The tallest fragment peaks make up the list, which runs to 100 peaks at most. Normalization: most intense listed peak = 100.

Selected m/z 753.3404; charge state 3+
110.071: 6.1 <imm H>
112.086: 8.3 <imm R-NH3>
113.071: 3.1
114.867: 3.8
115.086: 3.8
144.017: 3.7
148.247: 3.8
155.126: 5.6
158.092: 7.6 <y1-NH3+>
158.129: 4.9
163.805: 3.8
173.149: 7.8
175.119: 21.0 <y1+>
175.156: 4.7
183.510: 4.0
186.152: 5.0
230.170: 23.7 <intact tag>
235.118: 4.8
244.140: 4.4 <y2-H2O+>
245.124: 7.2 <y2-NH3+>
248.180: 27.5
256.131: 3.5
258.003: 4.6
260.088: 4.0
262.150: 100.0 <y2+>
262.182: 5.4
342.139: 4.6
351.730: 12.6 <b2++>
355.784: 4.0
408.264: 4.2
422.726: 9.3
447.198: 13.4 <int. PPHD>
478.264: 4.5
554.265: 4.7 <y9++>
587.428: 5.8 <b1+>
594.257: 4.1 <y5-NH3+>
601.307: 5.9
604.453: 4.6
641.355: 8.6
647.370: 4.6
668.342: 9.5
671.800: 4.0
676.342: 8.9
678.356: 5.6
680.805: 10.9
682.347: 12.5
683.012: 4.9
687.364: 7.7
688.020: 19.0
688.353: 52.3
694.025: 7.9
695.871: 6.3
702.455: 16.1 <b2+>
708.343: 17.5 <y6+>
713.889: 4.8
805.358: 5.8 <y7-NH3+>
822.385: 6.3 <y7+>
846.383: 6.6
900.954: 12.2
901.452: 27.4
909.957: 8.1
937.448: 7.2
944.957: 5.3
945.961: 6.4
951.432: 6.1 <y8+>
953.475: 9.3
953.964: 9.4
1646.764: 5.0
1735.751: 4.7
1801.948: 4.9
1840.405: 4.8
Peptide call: [+229.1629]-K[+229.1629]DS[+79.9663]S[+79.9663]DRENPPHDSR
Match confidence: confident
Modifications: a TMT 6/10/11-plex tag on the N-terminus, a TMT 6/10/11-plex tag on K1, phosphorylation on S3 and phosphorylation on S4
Precursor mass error: +2.8 ppm
Backbone bonds with an ion: 8 of 13
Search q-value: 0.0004
Taxon: Homo sapiens
Observed mass: 2256.999 Da
Stretches of unproven order: S3-D5, P9-D12

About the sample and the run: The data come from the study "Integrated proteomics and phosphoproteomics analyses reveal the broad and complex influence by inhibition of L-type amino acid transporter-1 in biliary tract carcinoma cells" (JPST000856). The origin of the sample is Homo sapiens. The sample: strain: KKU-055; material: biliary tract cancer cells; extract: IMAC phosphopeptide enrichment. The protease here was trypsin. The instrument in this experiment was Q Exactive.